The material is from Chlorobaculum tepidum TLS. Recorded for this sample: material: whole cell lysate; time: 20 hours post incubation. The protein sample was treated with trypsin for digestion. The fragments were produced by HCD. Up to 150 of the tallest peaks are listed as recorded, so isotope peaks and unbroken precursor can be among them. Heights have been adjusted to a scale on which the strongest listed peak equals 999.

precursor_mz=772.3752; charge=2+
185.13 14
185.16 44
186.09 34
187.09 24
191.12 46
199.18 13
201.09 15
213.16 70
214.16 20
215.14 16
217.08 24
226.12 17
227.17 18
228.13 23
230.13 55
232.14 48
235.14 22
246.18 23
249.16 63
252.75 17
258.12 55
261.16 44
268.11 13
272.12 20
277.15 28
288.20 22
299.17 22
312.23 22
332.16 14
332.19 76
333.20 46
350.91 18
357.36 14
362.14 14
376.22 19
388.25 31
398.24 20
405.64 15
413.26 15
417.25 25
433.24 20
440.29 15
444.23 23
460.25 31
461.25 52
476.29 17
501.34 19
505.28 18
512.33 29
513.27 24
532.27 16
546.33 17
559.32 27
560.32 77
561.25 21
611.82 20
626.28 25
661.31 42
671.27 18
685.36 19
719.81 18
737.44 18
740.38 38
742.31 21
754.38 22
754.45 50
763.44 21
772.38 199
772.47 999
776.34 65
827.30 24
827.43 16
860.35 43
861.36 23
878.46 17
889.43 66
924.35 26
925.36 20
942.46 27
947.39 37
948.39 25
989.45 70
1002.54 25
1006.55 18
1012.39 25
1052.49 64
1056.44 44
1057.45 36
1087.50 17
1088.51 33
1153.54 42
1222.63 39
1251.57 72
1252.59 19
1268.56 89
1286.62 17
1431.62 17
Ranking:
- AWTDKDTVSM[Oxidation]FVK	90%
PTMs: oxidation on M10 | Molecular formula: C69H106N16O22S | Mass error: -1.9 ppm | Taxon: Chlorobaculum tepidum
Labelled peaks: y2+ = 246.18, y7+ = 827.43, y8+ = 942.46, y11+ = 1286.62, b2+ = 258.12, y3-NH3+ = 376.22, y4-CH4SO+ = 476.29, y7-CH4SO+ = 763.44, y8-CH4SO+ = 878.46, y9-CH4SO+ = 1006.55, y11-CH4SO+ = 1222.63, b10-CH4SO+ = 1087.50, a2+ = 230.13, p-CH4SO++ = 740.38
Apparently also in the isolation window: IYDTYIDEDELR, charge 2, m/z 772.86; its peaks: b2+ = 277.15, y2+ = 288.20, y3+ = 417.25, y4+ = 532.27, y5+ = 661.31, y6+ = 776.34, y7+ = 889.43, y8+ = 1052.49, y9+ = 1153.54, y10+ = 1268.56, y11+ = 1431.62